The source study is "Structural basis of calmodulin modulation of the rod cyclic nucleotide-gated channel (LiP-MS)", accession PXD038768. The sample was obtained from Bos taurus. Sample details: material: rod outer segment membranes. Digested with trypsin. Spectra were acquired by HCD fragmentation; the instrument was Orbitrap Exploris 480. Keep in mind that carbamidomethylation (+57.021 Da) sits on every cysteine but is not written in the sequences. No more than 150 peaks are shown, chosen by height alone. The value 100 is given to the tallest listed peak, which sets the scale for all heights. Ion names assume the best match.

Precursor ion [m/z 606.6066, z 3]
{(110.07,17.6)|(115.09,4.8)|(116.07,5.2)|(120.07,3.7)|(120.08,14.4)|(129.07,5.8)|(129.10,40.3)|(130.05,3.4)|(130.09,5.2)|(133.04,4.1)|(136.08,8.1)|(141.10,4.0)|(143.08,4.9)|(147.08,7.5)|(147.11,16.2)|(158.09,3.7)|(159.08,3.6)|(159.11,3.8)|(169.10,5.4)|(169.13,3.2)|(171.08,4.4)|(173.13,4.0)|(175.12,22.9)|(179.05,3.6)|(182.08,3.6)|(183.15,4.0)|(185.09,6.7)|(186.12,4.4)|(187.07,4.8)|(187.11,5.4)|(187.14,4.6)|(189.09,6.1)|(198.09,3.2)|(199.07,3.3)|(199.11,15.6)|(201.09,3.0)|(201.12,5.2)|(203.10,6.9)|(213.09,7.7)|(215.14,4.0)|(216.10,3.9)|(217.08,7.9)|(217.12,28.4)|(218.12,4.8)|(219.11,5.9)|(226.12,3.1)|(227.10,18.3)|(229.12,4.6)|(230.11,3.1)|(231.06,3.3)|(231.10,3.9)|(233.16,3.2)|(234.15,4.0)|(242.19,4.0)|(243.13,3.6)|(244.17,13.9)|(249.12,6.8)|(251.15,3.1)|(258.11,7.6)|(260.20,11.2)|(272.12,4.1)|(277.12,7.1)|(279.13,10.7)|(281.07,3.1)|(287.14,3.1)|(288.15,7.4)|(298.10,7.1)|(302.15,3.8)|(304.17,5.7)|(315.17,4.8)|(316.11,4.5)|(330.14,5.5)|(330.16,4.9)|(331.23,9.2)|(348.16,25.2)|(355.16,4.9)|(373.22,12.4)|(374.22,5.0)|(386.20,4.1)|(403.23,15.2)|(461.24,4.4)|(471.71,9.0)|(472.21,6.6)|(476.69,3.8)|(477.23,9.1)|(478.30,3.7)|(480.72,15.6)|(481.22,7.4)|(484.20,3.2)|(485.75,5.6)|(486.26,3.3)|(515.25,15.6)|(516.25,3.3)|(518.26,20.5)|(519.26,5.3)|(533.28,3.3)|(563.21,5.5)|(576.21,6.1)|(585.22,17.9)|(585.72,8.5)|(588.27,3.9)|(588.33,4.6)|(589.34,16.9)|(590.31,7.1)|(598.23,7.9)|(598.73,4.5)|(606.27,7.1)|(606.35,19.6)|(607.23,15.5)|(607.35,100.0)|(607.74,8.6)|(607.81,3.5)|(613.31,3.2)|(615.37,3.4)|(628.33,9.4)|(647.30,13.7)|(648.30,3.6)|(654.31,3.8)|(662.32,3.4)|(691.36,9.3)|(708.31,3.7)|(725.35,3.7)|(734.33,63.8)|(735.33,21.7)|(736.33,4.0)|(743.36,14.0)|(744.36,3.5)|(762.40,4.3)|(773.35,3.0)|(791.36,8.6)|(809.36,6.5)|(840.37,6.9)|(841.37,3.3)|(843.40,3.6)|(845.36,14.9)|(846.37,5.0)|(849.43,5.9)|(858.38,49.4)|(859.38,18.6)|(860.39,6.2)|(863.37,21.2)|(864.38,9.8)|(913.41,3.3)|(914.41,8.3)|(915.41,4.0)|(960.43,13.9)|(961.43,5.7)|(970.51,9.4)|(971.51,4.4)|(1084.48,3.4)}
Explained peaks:
* 734.33 = y_6
* 858.38 = b_8
* 175.12 = y_1
* 735.33 = y_6 13C
* 863.37 = y_7
* 518.26 = y_4
* 859.38 = b_8 13C
* 480.72 = y_8^2+
* 515.25 = b_5
* 403.23 = y_3
* 845.36 = y_15^2+
* 743.36 = b_7
* 960.43 = y_8
* 647.30 = y_5
* 864.38 = y_7 13C
* 628.33 = b_6
* 471.71 = y_8-H2O^2+
* 258.11 = ADA internal
* 481.22 = y_8^2+ 13C
* 840.37 = b_8-H2O
* 249.12 = b_5-H2O^2+
* 185.09 = b_4-NH3^2+
* 472.21 = y_8-H2O^2+ 13C
* 860.39 = b_8 13C2
* 961.43 = y_8 13C
* 519.26 = y_4 13C
* 315.17 = b_3
* 316.11 = DAE internal
* 386.20 = b_4
* 736.33 = y_6 13C2
* 158.09 = y_1-NH3
* 725.35 = b_7-H2O
* 648.30 = y_5 13C
* 744.36 = b_7 13C
* 1084.48 = b_10
* 841.37 = b_8-H2O 13C
* 516.25 = b_5 13C
* 287.14 = y_2-NH3
Shortlist:
1. KADAELDDPESEDVER	99%
PTMs: none; Formula: C73H116N20O34; Theoretical neutral mass: 1816.7963 Da; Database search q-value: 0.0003; Source protein: Calcium voltage-gated channel auxiliary subunit alpha2delta 2 (CACNA2D2, F1MX37); Protein positions: 168-183; Taxon: Bos taurus; Cleavage: one end was not made by the enzyme; Residues whose order the peaks leave open: A2-D3, V14-E15